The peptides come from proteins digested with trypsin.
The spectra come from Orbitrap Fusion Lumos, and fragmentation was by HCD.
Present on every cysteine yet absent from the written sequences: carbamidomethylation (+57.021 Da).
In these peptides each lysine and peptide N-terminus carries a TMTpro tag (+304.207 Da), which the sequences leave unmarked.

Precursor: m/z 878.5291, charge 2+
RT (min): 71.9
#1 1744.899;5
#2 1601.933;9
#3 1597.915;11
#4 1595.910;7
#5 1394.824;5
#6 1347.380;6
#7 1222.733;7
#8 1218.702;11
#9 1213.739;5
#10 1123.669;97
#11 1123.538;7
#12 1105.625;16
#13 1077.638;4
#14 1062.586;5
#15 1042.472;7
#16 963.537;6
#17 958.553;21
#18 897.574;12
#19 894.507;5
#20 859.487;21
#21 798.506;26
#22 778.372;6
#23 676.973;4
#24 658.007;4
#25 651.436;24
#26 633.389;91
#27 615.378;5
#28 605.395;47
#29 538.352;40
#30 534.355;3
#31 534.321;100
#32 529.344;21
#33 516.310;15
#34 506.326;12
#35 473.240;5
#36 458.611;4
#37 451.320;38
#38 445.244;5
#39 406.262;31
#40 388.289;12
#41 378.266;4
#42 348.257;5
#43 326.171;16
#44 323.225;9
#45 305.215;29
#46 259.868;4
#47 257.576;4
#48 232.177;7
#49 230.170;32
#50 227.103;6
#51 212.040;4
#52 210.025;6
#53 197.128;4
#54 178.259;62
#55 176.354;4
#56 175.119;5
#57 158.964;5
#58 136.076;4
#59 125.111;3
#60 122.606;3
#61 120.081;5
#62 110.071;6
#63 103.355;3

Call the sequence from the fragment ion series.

Precursor at m/z 878.5291 and 2+, hence neutral mass 1755.044 Da.

y ladder as read from the C-terminus, with water plus a proton (19.018) as the base:
y1 451.320: +432.302 = K(+304.21)
y2 538.352: +87.032 = S
y3 651.436: +113.084 = L/I
y4 798.506: +147.070 = F
y5 897.574: +99.068 = V
y7 1123.669: +226.095 = a mass that would fit E + P
y8 1222.733: +99.064 = V
From the final y ion to the whole peptide (MH+): 533.32 = a mass that would fit Q + T, after taking off the terminal +304.21

b series (read from the N-terminus; start 1.007, a proton):
b1 406.262: +405.255 = T with the terminal +304.21
b2 534.321: +128.059 = Q
b3 633.389: +99.068 = V
b5 859.487: +226.098 = a mass that would fit E + P
b6 958.553: +99.066 = V
b7 1105.625: +147.072 = F
b8 1218.702: +113.077 = L/I
Remainder from the last b ion to MH+ minus water: 519.34 = a mass that would fit K(+304.21) + S

Reading, N- to C-terminus: TQV<gap 226.098>VFLSK (unresolved stretches are given as masses). Read L as L or I.

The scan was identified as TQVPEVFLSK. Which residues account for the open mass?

226.098 = PE (calculated 226.095)
Total: 1755.043 Da calculated, 1755.044 Da from the precursor.

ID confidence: 99%
What each peak is: immonium F = 120.081; internal-VP = 197.128; internal-PE = 227.103; tag ion = 305.215; internal-VPE = 326.171; a1 = 378.266; b1 = 406.262; y1 = 451.320; internal-PEVF = 473.240; a2 = 506.326; b2-H2O = 516.310; b2 = 534.321; y2 = 538.352; a3 = 605.395; b3-H2O = 615.378; b3 = 633.389; y3 = 651.436; y4 = 798.506; b5 = 859.487; y5 = 897.574; b6 = 958.553; b7 = 1105.625; y7 = 1123.669; b8 = 1218.702; y8 = 1222.733